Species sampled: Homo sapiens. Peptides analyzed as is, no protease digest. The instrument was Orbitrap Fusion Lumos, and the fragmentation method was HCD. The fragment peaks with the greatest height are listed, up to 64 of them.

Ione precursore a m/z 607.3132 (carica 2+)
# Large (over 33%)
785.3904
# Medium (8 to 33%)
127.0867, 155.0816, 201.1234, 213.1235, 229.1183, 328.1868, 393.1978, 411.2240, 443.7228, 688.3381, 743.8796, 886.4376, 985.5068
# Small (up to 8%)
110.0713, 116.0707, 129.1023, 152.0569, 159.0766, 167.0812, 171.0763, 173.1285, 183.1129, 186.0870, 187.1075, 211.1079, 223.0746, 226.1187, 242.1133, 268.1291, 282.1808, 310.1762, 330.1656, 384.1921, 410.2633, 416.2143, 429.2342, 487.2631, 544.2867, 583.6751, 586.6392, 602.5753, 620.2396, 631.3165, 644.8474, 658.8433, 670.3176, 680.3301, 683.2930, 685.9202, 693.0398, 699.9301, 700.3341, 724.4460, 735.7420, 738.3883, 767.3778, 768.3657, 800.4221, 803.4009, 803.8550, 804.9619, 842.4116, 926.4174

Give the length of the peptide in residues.
Length: 13 residues.

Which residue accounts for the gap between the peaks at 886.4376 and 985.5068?
Difference 99.0692, in line with valine (V) (residue mass 99.0684).

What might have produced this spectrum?
#1 EVVTPGSGPGTGR	99%

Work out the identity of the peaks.
int. PG-28 (127.0867) | int. PG (155.0816) | int. GT (159.0766) | a2 (201.1234) | b2-18 (211.1079) | b2 (229.1183) | int. PGS (242.1133) | b3-18 (310.1762) | b3 (328.1868) | y9-18^2 (384.1921) | y9^2 (393.1978) | b4-18 (411.2240) | b4 (429.2342) | y10^2 (443.7228) | y5 (487.2631) | y6 (544.2867) | y7 (631.3165) | y8 (688.3381) | y9-18 (767.3778) | y9-17 (768.3657) | y9 (785.3904) | y10 (886.4376) | y11 (985.5068)